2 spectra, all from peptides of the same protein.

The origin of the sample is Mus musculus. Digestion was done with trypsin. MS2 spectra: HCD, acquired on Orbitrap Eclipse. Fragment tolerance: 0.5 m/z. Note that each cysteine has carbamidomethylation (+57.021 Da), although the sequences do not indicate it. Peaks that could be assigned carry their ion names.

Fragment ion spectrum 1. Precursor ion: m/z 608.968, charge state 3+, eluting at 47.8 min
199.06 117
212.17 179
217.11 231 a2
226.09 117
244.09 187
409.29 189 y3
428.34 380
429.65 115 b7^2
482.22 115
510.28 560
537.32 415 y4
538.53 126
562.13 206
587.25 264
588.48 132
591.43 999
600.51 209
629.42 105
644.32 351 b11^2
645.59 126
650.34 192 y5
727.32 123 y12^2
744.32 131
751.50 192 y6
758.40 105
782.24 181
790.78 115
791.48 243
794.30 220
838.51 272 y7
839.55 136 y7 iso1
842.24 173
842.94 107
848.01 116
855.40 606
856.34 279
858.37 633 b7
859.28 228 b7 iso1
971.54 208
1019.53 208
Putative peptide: MLQREEAESTLQSFR (very strong)

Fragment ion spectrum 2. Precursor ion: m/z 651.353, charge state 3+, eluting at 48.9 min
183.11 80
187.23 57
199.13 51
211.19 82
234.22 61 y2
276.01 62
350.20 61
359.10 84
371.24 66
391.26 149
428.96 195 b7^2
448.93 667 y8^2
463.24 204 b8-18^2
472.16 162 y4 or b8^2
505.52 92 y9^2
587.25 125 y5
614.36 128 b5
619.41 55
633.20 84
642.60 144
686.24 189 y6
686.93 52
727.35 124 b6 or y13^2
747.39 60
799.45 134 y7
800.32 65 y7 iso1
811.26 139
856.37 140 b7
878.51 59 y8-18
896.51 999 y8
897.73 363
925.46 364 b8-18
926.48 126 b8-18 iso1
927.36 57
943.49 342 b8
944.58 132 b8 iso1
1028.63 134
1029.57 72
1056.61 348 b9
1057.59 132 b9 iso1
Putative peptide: LRETNLESLPLVDTHSK (very strong)

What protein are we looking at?
Vimentin (Vim, P20152).

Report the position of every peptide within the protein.
MLQREEAESTLQSFR (193-207), LRETNLESLPLVDTHSK (423-439).

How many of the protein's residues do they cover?
covered=32; length=466 residues; coverage=7%